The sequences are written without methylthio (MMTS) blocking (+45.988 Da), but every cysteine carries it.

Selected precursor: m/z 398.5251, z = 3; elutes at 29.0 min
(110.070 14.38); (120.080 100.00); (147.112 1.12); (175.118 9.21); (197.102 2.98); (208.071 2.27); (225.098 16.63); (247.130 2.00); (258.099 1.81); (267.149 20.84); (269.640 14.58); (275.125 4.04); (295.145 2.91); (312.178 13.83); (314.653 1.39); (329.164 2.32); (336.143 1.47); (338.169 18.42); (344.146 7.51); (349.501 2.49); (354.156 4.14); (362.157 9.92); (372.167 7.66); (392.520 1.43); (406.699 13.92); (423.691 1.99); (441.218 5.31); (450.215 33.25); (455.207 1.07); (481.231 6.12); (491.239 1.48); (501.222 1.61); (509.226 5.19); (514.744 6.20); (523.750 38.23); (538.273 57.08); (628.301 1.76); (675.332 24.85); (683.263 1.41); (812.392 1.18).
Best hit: FFSHHPEHR
Assignment confidence: 99%
Runners-up: none
Modifications: none; Monoisotopic mass: 1192.5526 Da; Error: +0.7 ppm; Cleavages seen: 8 of 8; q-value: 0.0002; Organism: Heligmosomoides polygyrus; Specificity: one end was not made by the enzyme
Peak identities:
(110.070 14.38) H immonium; (120.080 100.00) F immonium; (147.112 1.12) unknown; (175.118 9.21) y1; (197.102 2.98) internal-SH-CO; (208.071 2.27) unknown; (225.098 16.63) internal-SH; (247.130 2.00) internal-HH-CO; (258.099 1.81) unknown; (267.149 20.84) a2; (269.640 14.58) y4²⁺; (275.125 4.04) internal-HH; (295.145 2.91) b2; (312.178 13.83) y2; (314.653 1.39) unknown; (329.164 2.32) y5-H2O²⁺; (336.143 1.47) unknown; (338.169 18.42) y5²⁺; (344.146 7.51) internal-SHH-H2O; (349.501 2.49) y8³⁺; (354.156 4.14) internal-FSH-H2O; (362.157 9.92) internal-SHH; (372.167 7.66) internal-FSH; (392.520 1.43) p-H2O³⁺; (406.699 13.92) y6²⁺; (423.691 1.99) unknown; (441.218 5.31) y3; (450.215 33.25) y7²⁺; (455.207 1.07) unknown; (481.231 6.12) unknown; (491.239 1.48) unknown; (501.222 1.61) b4-H2O; (509.226 5.19) internal-FSHH; (514.744 6.20) y8-H2O²⁺; (523.750 38.23) y8²⁺; (538.273 57.08) y4; (628.301 1.76) unknown; (675.332 24.85) y5; (683.263 1.41) unknown; (812.392 1.18) y6.

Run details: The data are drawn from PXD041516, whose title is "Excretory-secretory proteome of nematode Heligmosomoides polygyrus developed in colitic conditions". The sample originates from Heligmosomoides polygyrus bakeri. The sample was digested using trypsin. For these measurements the instrument was LTQ Orbitrap Elite.